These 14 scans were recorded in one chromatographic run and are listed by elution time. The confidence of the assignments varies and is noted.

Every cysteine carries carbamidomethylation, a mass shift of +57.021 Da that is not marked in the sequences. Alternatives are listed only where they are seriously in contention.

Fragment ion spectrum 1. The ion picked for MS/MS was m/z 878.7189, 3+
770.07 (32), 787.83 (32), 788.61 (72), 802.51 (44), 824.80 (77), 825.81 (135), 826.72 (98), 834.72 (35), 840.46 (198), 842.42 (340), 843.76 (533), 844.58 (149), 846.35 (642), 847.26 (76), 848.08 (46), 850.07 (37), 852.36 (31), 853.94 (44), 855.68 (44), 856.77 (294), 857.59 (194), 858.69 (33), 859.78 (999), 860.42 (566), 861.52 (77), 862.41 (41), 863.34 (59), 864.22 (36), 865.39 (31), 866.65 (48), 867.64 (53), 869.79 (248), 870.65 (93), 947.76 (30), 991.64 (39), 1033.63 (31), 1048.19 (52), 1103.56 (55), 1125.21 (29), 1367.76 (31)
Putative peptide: NDGVKESSES[Phospho]TNTTIEDEDTKVR (0.20); or NDGVKESSEST[Phospho]NTTIEDEDTKVR (0.15); or NDGVKESSESTNTT[Phospho]IEDEDTKVR (0.15); or NDGVKESSESTNT[Phospho]TIEDEDTKVR (0.15)
Same sequence; the site is what is uncertain.
Precursor neutral mass: 2633.135 Da
Fragment assignments (top candidate): 846.35 [parent-H3PO4+++] | 860.42 [y15-H3PO4++] | 991.64 [y8+] | 1125.21 [y19++]

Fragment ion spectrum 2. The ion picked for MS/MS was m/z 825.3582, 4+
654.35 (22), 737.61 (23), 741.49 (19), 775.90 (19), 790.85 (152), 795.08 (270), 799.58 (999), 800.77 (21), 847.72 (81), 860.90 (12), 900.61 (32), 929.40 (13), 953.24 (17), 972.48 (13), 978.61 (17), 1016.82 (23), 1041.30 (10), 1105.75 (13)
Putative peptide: none found
Precursor neutral mass: 3297.404 Da

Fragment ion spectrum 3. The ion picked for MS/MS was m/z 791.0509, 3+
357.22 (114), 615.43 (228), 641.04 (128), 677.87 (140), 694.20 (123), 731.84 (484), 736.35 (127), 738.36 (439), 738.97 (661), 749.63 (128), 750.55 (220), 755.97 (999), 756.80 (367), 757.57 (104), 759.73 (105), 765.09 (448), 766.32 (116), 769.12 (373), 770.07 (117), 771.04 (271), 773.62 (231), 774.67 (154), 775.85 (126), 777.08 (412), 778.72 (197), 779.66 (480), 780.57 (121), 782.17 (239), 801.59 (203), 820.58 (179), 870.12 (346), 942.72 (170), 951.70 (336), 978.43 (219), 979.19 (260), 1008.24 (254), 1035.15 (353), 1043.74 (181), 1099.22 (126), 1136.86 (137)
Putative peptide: [Carbamyl]-NQALNTDNYGHDLASVQALQR (0.85)
Calculated monoisotopic mass: 2370.1312 Da
Protein match: Spectrin alpha chain, non-erythrocytic 1 (Sptan1, P16546)
Precursor neutral mass: 2370.131 Da
Fragment assignments: 357.22 [b3+] | 615.43 [y5+] | 694.20 [b12++] | 738.97 [y20+++] | 750.55 [b13++] | 777.08 [b14-H2O++] | 801.59 [y7+] | 820.58 [b15-H2O++] | 870.12 [b16-H2O++] | 951.70 [y17++] | 978.43 [b18++] | 1008.24 [y18++] | 1035.15 [b19++] | 1043.74 [y19++] | 1099.22 [b20++]

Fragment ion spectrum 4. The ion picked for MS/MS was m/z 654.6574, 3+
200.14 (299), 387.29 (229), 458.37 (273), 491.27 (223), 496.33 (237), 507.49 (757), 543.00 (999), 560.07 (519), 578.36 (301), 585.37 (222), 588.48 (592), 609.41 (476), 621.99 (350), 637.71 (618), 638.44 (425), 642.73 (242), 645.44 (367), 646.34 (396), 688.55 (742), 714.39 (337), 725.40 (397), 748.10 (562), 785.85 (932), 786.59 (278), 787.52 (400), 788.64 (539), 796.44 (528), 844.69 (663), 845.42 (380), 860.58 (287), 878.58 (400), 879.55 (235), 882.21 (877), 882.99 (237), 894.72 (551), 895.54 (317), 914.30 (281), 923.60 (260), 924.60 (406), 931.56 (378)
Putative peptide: [Carbamyl]-RPSANCDPYAVTEAIVR (0.35)
Precursor neutral mass: 1960.950 Da
Fragment assignments: 200.14 [b1+] | 387.29 [y3+] | 458.37 [y4+] | 560.07 [y10++] | 588.48 [b10++] | 637.71 [b11++] | 688.55 [y6+] | 787.52 [y7+] | 788.64 [b14++] | 882.21 [y16++] | 894.72 [b16++] | 923.60 [b8-H2O+]

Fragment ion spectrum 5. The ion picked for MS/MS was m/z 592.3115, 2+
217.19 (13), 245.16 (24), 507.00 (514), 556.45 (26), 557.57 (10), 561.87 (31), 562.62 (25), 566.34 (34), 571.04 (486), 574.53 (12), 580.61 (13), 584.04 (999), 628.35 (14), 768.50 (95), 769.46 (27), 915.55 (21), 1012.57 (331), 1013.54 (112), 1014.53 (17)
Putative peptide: [Carbamyl]-KPFPDFVYK (0.70); or K[Carbamyl]PFPDFVYK (0.20)
Same sequence; the site is what is uncertain.
Protein match: Dihydropyrimidinase-related protein 2 (Dpysl2, O08553)
Precursor neutral mass: 1182.608 Da
Fragment assignments (top candidate): 507.00 [y8++] | 556.45 [y4+] | 557.57 [y4+ isotope] | 628.35 [b5+] | 768.50 [y6+] | 769.46 [y6+ isotope] | 915.55 [y7+] | 1012.57 [y8+] | 1013.54 [y8+ isotope]

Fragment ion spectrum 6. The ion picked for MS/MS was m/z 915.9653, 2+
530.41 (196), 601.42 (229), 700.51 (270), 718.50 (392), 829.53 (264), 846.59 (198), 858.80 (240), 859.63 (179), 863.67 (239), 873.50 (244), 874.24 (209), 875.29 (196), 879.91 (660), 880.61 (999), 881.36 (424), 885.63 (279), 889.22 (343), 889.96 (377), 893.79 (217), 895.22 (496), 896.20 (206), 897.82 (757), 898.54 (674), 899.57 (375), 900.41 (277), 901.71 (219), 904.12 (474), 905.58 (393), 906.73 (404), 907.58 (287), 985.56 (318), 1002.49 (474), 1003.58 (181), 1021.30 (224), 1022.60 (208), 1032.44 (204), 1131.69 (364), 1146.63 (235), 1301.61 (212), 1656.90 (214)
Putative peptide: [Carbamyl]-AIGVLTSGGDAQGMNAAVR (0.35)
Precursor neutral mass: 1829.916 Da
Fragment assignments: 530.41 [y5+] | 700.51 [y7-H2O+] | 718.50 [y7+] | 829.53 [y8-NH3+] | 846.59 [y8+] | 906.73 [parent-H2O++] | 985.56 [b11+] | 1032.44 [y10+] | 1146.63 [y12+] | 1301.61 [b14+] | 1656.90 [b18+]

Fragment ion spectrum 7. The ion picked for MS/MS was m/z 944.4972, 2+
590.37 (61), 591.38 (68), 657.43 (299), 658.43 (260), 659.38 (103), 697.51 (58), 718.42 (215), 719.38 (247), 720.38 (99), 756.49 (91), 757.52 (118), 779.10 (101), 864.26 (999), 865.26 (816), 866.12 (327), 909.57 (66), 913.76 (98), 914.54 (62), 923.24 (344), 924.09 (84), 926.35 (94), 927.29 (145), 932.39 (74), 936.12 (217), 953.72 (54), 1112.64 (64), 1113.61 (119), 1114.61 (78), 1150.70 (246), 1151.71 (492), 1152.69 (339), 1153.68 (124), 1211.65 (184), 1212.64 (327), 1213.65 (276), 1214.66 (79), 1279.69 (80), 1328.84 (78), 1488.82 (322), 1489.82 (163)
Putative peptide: unidentified
Precursor neutral mass: 1886.980 Da

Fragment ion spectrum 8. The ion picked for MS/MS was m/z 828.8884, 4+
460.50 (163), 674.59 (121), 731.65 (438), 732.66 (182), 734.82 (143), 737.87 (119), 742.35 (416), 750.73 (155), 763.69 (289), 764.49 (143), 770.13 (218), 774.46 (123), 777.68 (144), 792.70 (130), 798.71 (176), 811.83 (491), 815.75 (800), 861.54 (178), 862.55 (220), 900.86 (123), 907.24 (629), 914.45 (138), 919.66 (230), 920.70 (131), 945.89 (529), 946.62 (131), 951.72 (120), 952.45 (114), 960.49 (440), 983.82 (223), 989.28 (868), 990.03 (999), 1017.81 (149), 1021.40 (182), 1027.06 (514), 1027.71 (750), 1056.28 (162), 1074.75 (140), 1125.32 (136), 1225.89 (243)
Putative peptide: EAESCDCLQGFQ[Deamidated]LTHSLGGGTGSGMGTLLISK (0.30); or EAESCDCLQ[Deamidated]GFQLTHSLGGGTGSGMGTLLISK (0.30); or EAESCDCLQGFQLTHSLGGGTGSGMGTLLISK picked at isotope +1 (0.20)
Precursor neutral mass: 3311.524 Da
Fragment assignments (top candidate): 460.50 [y4+] | 674.59 [y6+] | 731.65 [y7+] | 732.66 [y7+ isotope] | 862.55 [y8+] | 919.66 [y9+] | 920.70 [y9+ isotope] | 989.28 [b17++ or y29-H2O+++]

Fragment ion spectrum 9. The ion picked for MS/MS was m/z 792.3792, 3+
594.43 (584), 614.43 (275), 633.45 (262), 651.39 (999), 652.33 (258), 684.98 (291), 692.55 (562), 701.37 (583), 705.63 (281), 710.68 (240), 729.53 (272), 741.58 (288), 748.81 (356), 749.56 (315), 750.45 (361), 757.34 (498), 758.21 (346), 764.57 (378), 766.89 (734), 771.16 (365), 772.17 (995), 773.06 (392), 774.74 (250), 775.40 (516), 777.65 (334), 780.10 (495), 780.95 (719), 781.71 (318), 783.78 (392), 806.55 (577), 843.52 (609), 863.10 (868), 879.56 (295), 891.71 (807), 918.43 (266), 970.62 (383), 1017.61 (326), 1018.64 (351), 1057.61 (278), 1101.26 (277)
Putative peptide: [Carbamyl]-SIPDGTEHGDFLALDLGGTNFR (0.35)
Precursor neutral mass: 2374.116 Da
Fragment assignments: 594.43 [y5+] | 614.43 [b6+] | 633.45 [y6-H2O+] | 651.39 [y6+] | 652.33 [y6+ isotope] | 692.55 [b13++] | 748.81 [y14++ or b14++] | 764.57 [y7+] | 806.55 [b15++] | 863.10 [b16++] | 879.56 [y8+] | 891.71 [b17++] | 970.62 [b19++] | 1057.61 [y20-H2O++] | 1101.26 [b21++]

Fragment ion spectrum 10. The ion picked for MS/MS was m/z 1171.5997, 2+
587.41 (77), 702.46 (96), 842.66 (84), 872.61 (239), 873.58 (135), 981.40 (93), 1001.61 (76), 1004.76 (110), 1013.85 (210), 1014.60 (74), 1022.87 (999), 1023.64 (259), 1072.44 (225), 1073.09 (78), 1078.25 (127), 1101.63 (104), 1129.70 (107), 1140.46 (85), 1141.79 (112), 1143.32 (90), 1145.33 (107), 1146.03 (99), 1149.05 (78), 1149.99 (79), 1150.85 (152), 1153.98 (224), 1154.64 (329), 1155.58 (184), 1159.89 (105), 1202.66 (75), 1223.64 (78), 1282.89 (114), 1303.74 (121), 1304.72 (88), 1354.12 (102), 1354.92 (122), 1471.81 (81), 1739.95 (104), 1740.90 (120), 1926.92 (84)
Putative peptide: [Carbamyl]-GVVPLAGTDGETTTQGLDGLLER (0.35)
Precursor neutral mass: 2341.185 Da
Fragment assignments: 587.41 [y5+] | 702.46 [y6+] | 872.61 [y8+] | 873.58 [y8+ isotope] | 1013.85 [y20-H2O++] | 1022.87 [y20++] | 1072.44 [y21++] | 1101.63 [y10+] | 1140.46 [b12+] | 1202.66 [y11+] | 1223.64 [b13-H2O+] | 1303.74 [y12+] | 1304.72 [y12+ isotope] | 1471.81 [y14-H2O+]

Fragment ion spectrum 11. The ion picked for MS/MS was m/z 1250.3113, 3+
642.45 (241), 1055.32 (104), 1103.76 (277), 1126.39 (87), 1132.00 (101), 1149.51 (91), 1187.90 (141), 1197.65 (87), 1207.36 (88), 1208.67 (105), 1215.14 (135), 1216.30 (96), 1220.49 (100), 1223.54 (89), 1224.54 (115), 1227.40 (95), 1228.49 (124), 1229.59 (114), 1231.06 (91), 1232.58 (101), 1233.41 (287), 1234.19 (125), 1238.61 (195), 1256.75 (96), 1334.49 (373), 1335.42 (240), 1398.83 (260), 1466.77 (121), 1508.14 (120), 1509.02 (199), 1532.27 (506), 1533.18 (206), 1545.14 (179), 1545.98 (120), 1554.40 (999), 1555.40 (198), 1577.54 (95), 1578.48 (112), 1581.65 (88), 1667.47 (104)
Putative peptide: ELLTEFGYKGEETPVIVGSALCALEQRDPELGVK picked at isotope +1 (0.55)
Precursor neutral mass: 3747.912 Da (M+1 peak)
Fragment assignments: 642.45 [y6+] | 1126.39 [y21++] | 1149.51 [b31+++] | 1197.65 [b22++] | 1233.41 [b23++] | 1334.49 [y25++] | 1508.14 [y28++] | 1581.65 [y29++]

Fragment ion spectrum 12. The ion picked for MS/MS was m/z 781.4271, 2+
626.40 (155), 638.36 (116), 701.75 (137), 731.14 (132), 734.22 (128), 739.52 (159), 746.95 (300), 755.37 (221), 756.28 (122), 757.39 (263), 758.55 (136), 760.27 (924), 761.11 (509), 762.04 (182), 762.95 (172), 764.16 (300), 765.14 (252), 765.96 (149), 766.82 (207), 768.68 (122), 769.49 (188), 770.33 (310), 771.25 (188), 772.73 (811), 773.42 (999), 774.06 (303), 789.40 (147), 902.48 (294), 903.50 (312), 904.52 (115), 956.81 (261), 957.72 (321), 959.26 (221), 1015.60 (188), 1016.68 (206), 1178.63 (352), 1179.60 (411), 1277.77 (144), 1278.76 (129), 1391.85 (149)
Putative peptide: [Carbamyl]-KLVYLYLMNYAK (0.35)
Precursor neutral mass: 1560.840 Da
Fragment assignments: 626.40 [y5+] | 739.52 [y6+] | 772.73 [parent-H2O++] | 902.48 [y7+] | 1015.60 [y8+] | 1178.63 [y9+] | 1277.77 [y10+] | 1278.76 [y10+ isotope]

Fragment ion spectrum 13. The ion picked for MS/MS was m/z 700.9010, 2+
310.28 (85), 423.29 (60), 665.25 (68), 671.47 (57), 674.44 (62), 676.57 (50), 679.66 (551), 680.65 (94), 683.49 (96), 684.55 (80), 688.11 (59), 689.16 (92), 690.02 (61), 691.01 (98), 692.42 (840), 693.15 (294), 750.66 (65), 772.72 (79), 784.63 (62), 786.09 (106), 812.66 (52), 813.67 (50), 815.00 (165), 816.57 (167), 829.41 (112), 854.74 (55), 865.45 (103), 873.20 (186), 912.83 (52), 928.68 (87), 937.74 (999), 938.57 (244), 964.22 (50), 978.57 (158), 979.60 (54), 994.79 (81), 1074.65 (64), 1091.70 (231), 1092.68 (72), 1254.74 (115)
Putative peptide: [Carbamyl]-RLFEYILLYK (0.50)
Precursor neutral mass: 1399.787 Da
Fragment assignments: 310.28 [y2+] | 423.29 [y3+] | 812.66 [y6+] | 865.45 [b6+] | 978.57 [b7+] | 979.60 [b7+ isotope] | 1074.65 [b8-NH3+] | 1091.70 [b8+] | 1092.68 [b8+ isotope] | 1254.74 [b9+]

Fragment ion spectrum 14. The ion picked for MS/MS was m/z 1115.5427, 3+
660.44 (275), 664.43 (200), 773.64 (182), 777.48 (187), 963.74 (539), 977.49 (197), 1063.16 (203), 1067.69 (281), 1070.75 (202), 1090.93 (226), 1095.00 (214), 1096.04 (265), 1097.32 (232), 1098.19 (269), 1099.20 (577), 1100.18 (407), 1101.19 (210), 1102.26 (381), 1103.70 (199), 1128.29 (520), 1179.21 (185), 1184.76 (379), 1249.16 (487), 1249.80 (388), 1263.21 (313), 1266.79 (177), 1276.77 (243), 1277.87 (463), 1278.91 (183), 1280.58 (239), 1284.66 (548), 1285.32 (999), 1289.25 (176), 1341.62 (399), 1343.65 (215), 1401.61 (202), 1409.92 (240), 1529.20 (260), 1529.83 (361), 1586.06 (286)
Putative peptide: [Carbamyl]-TAFDDAIAELDTLNEDSYKDSTLIMQLLR (0.30)
Precursor neutral mass: 3343.606 Da
Fragment assignments: 660.44 [y5+] | 664.43 [b6+] | 773.64 [y6+] | 777.48 [b7+] | 963.74 [y16++] | 977.49 [b9+] | 1067.69 [y28+++] | 1070.75 [y18++] | 1128.29 [y19++] | 1184.76 [y20++] | 1249.16 [y21++] | 1277.87 [b23-H2O++] | 1284.66 [y22++] | 1341.62 [y23++] | 1401.61 [b13-H2O+] | 1529.20 [b27++] | 1586.06 [b28++]

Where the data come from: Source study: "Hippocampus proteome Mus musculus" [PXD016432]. Taxon: Mus musculus. The digestion used trypsin. Spectra were acquired by CID fragmentation; the instrument was Orbitrap Fusion ETD. Low-resolution MS/MS; allow 0.5 m/z on fragment masses.